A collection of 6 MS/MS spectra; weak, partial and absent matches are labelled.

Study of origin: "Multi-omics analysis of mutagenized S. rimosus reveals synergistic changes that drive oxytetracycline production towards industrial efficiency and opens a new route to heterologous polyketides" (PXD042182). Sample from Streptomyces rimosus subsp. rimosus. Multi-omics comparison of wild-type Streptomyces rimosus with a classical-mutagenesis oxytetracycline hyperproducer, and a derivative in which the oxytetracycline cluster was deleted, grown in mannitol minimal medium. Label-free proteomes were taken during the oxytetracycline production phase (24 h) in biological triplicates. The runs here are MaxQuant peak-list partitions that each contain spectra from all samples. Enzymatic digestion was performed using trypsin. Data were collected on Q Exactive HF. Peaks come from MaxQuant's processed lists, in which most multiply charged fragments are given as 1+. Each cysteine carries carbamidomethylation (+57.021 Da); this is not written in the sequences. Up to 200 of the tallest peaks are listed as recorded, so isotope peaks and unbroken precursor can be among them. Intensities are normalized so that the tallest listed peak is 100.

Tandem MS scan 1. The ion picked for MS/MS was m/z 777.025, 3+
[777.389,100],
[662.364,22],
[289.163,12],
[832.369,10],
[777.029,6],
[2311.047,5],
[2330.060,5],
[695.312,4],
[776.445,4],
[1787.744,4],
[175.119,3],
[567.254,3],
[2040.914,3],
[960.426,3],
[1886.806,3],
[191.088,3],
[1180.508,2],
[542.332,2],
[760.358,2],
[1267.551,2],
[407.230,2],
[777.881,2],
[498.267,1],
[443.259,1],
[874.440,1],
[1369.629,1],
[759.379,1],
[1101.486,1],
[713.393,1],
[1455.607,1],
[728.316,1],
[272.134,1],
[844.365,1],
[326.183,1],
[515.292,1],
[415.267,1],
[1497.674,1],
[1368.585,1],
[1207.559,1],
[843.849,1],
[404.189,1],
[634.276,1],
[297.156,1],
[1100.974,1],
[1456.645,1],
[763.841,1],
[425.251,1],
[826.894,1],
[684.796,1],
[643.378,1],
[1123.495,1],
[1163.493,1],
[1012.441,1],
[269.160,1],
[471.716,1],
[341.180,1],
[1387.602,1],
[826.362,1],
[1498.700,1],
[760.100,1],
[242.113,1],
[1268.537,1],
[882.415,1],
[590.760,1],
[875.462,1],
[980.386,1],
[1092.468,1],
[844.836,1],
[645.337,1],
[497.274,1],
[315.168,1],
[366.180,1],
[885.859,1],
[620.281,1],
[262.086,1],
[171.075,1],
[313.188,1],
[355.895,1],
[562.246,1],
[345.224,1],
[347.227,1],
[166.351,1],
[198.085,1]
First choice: KGGTVVTCASTSGYQHQYDNR
Estimated confidence: almost certain
PTMs: only the fixed ones; Share of listed intensity explained: 33%; Protein: Crotonyl-CoA reductase (ccrA2, A0ABY3YSF7); Residues: 332-352; Neutral mass: 2328.053 Da; Order not shown by the fragments: G2-V5
Ions assigned: 289.16 y2, 832.37 y6, 777.03 precursor^3+, 695.31 y5, 1787.74 y15, 175.12 y1, 567.25 y4, 2040.91 b19, 960.43 y7, 1886.81 y16, 1180.51 y9, 542.33 b6, 1267.55 y10, 443.26 b5, 874.44 b9, 1369.63 b14, 1455.61 y12, 728.32 y12^2+, 272.13 y2-17, 326.18 b4-18, 415.27 a5, 1497.67 b15, 1368.59 y11, 843.85 y14^2+, 404.19 y3, 634.28 y10^2+, 1100.97 y20^2+, 763.84 y13^2+, 425.25 b5-18, 684.80 y11^2+, 643.38 b7, 1123.50 y8, 1163.49 y9-17, 1012.44 b19-17^2+, 471.72 y7-18^2+, 590.76 y9^2+, 1092.47 y20-17^2+, 315.17 int GGTV, 885.86 y15-17^2+, 262.09 int TC, 313.19 b7-18^2+, 562.25 y8^2+

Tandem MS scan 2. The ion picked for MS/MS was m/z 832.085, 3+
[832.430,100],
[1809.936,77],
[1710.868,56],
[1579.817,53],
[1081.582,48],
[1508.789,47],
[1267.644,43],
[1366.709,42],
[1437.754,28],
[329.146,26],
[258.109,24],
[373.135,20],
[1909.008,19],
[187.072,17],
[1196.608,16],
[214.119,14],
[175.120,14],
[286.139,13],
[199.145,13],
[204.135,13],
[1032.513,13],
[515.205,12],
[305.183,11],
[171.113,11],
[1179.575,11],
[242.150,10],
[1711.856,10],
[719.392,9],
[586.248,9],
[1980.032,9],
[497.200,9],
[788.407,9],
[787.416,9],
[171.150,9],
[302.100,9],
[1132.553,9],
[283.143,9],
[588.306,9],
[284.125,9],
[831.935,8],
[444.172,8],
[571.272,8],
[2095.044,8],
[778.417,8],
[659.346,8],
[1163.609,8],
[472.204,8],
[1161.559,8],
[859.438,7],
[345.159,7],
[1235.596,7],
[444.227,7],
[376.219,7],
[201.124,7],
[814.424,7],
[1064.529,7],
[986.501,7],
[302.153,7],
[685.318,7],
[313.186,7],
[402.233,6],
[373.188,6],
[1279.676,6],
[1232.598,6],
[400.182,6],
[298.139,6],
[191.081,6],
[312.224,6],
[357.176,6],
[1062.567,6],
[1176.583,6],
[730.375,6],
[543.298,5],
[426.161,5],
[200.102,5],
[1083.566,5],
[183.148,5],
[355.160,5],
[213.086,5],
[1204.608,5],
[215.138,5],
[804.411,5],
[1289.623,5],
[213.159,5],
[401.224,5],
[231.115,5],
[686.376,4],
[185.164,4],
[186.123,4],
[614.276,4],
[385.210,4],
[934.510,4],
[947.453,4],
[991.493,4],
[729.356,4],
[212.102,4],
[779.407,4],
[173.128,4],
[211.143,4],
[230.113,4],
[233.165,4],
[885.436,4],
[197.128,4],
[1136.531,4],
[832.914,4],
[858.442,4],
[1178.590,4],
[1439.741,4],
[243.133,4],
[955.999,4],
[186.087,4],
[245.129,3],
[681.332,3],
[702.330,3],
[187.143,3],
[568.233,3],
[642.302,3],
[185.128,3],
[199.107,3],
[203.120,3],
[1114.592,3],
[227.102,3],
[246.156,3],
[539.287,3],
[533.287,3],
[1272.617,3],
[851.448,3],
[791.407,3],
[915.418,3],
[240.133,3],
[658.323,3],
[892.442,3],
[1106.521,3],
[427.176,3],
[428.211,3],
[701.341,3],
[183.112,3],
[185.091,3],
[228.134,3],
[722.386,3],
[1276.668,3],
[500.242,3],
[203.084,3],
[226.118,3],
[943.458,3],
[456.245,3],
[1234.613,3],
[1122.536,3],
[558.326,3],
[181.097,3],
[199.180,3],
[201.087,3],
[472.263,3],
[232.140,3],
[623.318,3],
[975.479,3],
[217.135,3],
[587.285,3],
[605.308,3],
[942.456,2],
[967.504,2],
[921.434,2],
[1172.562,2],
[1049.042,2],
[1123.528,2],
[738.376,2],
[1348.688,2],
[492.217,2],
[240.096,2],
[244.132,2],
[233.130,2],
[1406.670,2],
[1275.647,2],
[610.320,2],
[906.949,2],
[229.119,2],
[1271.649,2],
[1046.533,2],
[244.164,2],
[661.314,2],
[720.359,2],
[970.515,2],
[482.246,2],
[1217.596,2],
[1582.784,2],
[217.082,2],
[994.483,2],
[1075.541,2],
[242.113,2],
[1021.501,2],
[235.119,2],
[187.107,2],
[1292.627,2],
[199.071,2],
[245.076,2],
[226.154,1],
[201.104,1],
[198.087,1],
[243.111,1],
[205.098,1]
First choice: AAADADAVVMAAAVADFRPAAYATGK
Estimated confidence: almost certain
PTMs: none; Share of listed intensity explained: 55%; Protein: Coenzyme A biosynthesis bifunctional protein CoaBC (coaBC, A0ABY3ZCN5); Residues: 301-326; Neutral mass: 2493.233 Da; Order not shown by the fragments: P19-A20, G25-K26
Ions assigned: 1809.94 y18, 1710.87 y17, 1579.82 y16, 1081.58 y10, 1508.79 y15, 1267.64 y12, 1366.71 y13, 1437.75 y14, 329.15 b4, 258.11 int AAD, 373.14 int ADAD, 1909.01 y19, 187.07 int AD, 1196.61 y11, 214.12 b3, 286.14 int DAV, 199.15 int VV, 204.14 y2, 515.21 b6, 305.18 y3, 171.11 int AV, 1179.58 y11-17, 242.15 int AAV, 586.25 b7, 1980.03 y20, 497.20 b6-18, 171.15 int VV-28, 302.10 int DAD, 1132.55 y23-17^2+, 2095.04 y21, 778.42 y8, 345.16 int MAAA, 376.22 y4, 302.15 int VMA, 685.32 b8, 313.19 int AAAV, 373.19 int VMAA, 400.18 b5, 357.18 int ADAV, 1176.58 y24^2+, 1083.57 y22^2+, 401.22 int AVVM, 231.12 int VM, 186.12 a3, 385.21 int DAVV, 934.51 y9, 212.10 int ATG-18, 230.11 int ATG, 1178.59 y11-18, 568.23 b7-18, 203.12 int VM-28, 539.29 y5, 915.42 b10, 240.13 int PAA, 203.08 int MA, 1348.69 y13-18, 610.32 y6, 187.11 y2-17

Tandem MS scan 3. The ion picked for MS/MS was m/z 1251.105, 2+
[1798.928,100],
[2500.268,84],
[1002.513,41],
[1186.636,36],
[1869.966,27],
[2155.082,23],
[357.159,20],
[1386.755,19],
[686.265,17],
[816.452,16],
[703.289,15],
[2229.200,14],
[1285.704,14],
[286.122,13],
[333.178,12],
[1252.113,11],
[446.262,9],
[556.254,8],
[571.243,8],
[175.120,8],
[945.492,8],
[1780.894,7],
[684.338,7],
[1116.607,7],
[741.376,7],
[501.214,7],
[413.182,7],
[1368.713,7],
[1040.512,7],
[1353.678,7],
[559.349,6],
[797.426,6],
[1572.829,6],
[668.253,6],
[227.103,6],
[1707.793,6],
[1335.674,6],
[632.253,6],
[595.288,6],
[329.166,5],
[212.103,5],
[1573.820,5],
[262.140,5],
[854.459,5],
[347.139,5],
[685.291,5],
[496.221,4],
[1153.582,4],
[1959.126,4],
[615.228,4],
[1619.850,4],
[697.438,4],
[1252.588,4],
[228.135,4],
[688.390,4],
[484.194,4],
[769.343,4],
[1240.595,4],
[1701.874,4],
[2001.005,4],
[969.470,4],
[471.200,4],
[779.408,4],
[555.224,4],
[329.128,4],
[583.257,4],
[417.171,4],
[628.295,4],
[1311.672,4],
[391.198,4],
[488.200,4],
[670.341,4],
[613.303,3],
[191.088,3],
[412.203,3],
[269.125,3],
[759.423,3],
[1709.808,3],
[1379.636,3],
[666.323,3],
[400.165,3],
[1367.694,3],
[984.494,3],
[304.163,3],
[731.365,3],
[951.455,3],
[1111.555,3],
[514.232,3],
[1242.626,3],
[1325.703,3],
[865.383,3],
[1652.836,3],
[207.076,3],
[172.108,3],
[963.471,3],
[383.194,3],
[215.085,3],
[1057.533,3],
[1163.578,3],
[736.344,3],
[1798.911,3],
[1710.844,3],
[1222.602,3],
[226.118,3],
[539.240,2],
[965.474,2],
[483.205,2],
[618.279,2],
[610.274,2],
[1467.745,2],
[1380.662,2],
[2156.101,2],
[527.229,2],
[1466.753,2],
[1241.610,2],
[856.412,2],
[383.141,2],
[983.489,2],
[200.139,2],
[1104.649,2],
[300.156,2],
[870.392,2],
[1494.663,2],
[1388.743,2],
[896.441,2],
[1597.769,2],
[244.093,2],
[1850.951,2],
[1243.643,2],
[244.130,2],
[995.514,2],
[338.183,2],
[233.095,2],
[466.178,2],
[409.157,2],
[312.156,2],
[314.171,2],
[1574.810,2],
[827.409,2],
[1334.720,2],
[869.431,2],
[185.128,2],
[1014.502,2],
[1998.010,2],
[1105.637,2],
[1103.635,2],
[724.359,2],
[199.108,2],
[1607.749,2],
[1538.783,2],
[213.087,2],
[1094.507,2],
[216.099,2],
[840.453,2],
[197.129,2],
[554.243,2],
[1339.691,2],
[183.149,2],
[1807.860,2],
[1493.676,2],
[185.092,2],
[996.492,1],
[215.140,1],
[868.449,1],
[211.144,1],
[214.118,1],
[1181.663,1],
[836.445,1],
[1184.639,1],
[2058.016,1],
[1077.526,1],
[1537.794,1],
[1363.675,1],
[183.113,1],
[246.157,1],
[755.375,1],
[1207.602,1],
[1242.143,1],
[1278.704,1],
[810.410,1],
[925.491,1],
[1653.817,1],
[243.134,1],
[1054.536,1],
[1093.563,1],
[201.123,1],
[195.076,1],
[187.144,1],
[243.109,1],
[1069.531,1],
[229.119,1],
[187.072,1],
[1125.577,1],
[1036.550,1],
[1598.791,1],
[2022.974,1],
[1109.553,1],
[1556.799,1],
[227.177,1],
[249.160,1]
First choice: MTNPGMAPEWTVALGEGAELIADK
Estimated confidence: almost certain
PTMs: none; Share of listed intensity explained: 50%; Neutral mass: 2500.195 Da; Order not shown by the fragments: M1-T2, A13-L14, D23-K24
Ions assigned: 1798.93 y17, 1002.51 y10, 1186.64 y12, 1869.97 y18, 2155.08 y21, 357.16 int PGMA, 1386.76 y14, 686.27 b7-17, 816.45 y8, 703.29 b7, 1285.70 y13, 286.12 int PGM, 333.18 y3, 446.26 y4, 945.49 y9, 684.34 int PEWTVA, 501.21 b5, 413.18 int PEW, 559.35 y5, 1572.83 y15, 227.10 int PE, 632.25 b6, 212.10 int NP, 1573.82 y15 isotope, 262.14 y2, 347.14 b3, 615.23 b6-17, 688.39 y6, 1701.87 y16, 2001.01 y19, 329.13 b3-18, 583.26 int PGMAPE, 613.30 int PEWTV, 269.13 int NPG, 759.42 y7, 400.17 int NPGM, 984.49 y10-18, 514.23 int PEWT, 215.09 b2-18, 483.21 b5-18, 2156.10 y21 isotope, 300.16 int LGE, 244.09 int GEG, 244.13 y2-18, 233.10 b2, 314.17 int AEL, 185.13 int AL, 199.11 int PE-28, 216.10 int TN, 215.14 int EL-28, 2058.02 y20, 183.11 int TV-18, 243.13 int EL, 201.12 int TV, 1069.53 y21-17^2+, 187.07 int GE, 227.18 int LI

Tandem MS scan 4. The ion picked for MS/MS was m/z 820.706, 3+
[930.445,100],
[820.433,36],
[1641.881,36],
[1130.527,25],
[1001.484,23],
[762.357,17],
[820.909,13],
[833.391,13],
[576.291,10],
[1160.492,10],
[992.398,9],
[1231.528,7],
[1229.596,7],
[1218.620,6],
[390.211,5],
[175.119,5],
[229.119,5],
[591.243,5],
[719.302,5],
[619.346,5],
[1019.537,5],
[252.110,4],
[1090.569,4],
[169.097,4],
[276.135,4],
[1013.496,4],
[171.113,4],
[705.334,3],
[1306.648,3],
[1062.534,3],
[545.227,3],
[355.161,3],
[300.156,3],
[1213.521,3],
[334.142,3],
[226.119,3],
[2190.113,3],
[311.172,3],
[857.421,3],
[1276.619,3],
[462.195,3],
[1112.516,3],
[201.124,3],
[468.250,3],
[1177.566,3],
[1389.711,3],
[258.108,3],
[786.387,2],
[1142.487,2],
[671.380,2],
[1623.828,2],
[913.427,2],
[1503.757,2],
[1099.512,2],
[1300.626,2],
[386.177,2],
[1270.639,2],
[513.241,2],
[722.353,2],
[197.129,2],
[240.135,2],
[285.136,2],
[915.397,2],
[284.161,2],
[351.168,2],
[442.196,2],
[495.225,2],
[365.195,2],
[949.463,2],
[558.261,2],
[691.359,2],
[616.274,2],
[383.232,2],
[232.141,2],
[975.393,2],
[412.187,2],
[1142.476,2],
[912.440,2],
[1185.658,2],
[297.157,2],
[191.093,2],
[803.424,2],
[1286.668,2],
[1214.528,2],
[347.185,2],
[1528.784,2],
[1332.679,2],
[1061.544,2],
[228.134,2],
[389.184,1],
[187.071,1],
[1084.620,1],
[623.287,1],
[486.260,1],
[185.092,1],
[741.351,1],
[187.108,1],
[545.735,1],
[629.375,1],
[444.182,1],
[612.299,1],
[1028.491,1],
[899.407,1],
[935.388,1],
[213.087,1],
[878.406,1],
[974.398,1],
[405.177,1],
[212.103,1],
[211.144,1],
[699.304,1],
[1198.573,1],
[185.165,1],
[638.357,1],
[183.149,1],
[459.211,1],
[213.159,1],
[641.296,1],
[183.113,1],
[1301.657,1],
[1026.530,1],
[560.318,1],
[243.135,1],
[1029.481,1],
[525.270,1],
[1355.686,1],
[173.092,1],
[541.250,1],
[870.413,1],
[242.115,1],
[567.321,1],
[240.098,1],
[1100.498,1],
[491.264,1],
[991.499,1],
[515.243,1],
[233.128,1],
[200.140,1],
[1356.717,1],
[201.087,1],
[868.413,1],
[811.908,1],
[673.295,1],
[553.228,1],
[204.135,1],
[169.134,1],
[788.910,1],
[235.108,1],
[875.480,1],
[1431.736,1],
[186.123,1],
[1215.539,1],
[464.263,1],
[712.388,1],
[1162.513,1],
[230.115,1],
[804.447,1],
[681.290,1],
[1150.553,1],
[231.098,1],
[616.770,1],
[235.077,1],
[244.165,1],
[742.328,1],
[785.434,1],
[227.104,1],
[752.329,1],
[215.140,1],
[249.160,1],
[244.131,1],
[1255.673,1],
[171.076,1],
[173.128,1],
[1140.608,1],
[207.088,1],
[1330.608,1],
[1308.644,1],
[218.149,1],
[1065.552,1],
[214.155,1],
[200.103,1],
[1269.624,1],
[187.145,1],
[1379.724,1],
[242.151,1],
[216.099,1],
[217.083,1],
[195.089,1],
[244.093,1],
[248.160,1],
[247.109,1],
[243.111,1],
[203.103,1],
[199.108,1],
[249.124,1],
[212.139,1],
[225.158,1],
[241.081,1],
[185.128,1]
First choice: ADFQEQTDGPAAVEAPAGEWGTGR
Estimated confidence: almost certain
PTMs: none; Share of listed intensity explained: 52%; Protein: histidine kinase (barA1, A0ABY3YRU7); Residues: 1110-1133; Neutral mass: 2459.096 Da; Order not shown by the fragments: A1-D2, T7-G9, P10-A11, G21-T22
Ions assigned: 930.45 y9, 1130.53 y11, 1001.48 y10, 762.36 y7, 833.39 y8, 576.29 y5, 1160.49 b11, 992.40 b9, 1231.53 b12, 1229.60 y12, 390.21 y4, 175.12 y1, 229.12 int VE, 591.24 b5, 719.30 b6, 169.10 int PA, 276.14 int FQ, 171.11 int AV, 705.33 y6, 355.16 int PAGE, 300.16 int AVE, 1213.52 b12-18, 334.14 b3, 226.12 int GPA, 462.20 b4, 1112.52 y11-18, 201.12 int VE-28, 468.25 int PAAVE, 258.11 int QE, 913.43 y9-17, 1300.63 y13, 240.14 int PAA, 232.14 y2, 1142.48 b11-18, 912.44 y9-18, 297.16 int GPAA, 1214.53 b12-18 isotope, 187.07 b2, 974.40 b9-18, 405.18 int FQE, 212.10 int QT-18, 173.09 int EA-28, 240.10 int QE-18, 201.09 int EA, 1215.54 b12-18 2nd isotope, 230.12 int QT, 1330.61 b13, 242.15 int AAV, 216.10 int GTG, 217.08 int TD

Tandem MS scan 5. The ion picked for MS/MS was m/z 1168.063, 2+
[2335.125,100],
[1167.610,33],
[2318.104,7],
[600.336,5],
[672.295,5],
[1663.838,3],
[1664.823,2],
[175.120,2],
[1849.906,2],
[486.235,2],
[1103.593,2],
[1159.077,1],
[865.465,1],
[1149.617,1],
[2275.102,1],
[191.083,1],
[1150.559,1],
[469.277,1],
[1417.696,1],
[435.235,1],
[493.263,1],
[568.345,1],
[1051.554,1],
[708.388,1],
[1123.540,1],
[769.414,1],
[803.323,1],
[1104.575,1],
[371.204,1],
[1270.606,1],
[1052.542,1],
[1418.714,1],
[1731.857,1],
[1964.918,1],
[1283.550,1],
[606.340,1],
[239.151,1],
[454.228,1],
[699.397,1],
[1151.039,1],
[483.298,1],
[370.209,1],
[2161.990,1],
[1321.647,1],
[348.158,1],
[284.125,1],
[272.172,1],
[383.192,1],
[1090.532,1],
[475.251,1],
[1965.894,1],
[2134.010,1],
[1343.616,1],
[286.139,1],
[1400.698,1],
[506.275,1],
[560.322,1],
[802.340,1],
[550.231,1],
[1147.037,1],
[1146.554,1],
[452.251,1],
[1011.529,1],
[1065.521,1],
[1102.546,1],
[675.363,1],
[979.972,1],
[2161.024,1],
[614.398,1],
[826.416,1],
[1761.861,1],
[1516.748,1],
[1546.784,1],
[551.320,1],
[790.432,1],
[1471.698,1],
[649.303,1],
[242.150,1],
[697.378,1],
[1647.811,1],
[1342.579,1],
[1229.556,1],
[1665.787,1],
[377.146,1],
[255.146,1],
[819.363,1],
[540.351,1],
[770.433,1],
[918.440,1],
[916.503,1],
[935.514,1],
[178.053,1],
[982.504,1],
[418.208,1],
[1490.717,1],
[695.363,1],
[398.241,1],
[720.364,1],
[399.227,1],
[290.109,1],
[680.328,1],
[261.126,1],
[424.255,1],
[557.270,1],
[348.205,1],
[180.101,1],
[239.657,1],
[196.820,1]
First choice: VRDDADFVFYNQPAHASGAVR
Estimated confidence: about even
Neutral mass: 2334.111 Da
Ions assigned: 2335.13 precursor, 672.30 b6, 1663.84 y15, 175.12 y1, 1849.91 y17, 486.24 b4, 865.47 y9, 1417.70 y13, 371.20 b3, 1964.92 y18, 239.15 b2-17, 1090.53 y11-17, 560.32 y6, 802.34 b7-17, 2161.02 b20, 697.38 y7, 819.36 b7, 918.44 b8, 557.27 b5

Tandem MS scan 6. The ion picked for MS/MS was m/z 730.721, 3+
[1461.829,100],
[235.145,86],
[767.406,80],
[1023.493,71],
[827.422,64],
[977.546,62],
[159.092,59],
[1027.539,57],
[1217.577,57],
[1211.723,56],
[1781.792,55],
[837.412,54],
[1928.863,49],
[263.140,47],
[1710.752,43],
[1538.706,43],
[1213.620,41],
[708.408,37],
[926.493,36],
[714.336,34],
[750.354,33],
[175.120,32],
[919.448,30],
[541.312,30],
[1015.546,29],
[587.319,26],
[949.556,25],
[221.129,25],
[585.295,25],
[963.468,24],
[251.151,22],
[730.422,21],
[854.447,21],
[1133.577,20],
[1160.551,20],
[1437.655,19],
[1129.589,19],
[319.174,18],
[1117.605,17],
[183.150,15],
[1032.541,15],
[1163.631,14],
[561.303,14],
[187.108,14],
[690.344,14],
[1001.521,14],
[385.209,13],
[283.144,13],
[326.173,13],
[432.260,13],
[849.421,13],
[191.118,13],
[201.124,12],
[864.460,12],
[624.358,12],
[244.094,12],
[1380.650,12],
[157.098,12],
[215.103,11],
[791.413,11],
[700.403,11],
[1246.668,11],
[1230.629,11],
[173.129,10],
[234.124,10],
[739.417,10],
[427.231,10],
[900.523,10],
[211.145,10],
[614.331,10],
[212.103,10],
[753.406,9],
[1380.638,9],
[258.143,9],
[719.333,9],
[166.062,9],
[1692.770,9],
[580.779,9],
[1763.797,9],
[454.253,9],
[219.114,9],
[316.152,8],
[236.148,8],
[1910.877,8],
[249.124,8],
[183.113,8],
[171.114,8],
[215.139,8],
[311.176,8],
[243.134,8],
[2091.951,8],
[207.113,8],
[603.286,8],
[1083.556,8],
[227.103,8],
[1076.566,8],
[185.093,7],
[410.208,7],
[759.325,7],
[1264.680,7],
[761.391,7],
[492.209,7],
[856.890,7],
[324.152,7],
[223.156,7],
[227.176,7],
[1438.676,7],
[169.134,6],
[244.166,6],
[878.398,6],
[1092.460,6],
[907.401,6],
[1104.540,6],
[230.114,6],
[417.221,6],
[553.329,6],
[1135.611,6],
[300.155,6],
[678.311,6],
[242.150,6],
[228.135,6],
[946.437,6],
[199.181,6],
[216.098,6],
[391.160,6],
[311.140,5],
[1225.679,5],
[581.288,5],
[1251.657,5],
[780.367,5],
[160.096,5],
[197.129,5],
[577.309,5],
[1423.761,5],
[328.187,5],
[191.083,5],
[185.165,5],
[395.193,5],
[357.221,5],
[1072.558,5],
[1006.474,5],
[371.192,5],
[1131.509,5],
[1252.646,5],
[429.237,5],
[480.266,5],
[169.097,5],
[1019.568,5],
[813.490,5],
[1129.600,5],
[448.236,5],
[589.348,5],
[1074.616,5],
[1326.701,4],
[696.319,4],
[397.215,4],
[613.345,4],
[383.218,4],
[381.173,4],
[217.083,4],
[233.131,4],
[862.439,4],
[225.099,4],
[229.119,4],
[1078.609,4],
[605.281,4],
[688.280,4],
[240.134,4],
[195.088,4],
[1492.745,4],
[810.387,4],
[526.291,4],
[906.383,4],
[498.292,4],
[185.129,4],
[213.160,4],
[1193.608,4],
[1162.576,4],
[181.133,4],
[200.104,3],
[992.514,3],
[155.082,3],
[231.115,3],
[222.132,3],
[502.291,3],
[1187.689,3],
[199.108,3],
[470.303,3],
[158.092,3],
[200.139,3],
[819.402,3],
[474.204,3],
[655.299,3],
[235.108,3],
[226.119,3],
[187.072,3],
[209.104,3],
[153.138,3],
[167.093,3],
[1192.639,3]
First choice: RPSTVPEPLWTVIEHCLR
Estimated confidence: almost certain
PTMs: only the fixed ones; Share of listed intensity explained: 25%; Protein: non-specific serine/threonine protein kinase (prkC4, A0ABY3ZAK3); Residues: 244-261; Neutral mass: 2189.141 Da; Order not shown by the fragments: R1-V5, P6-E7, C16-L17
Ions assigned: 767.41 b7, 827.42 y6, 977.55 b9, 159.09 imm(W), 1027.54 y8, 1213.62 y9, 926.49 y7, 714.34 y5, 175.12 y1, 541.31 b5, 949.56 a9, 585.30 y4, 1163.63 b10, 385.21 int PSTV, 326.17 int VPE, 864.46 b8, 1246.67 b11-18, 739.42 a7, 311.18 b6-17^2+, 1264.68 b11, 160.10 imm(W) isotope, 1423.76 y11, 448.24 y3, 1326.70 y10, 158.09 y1-17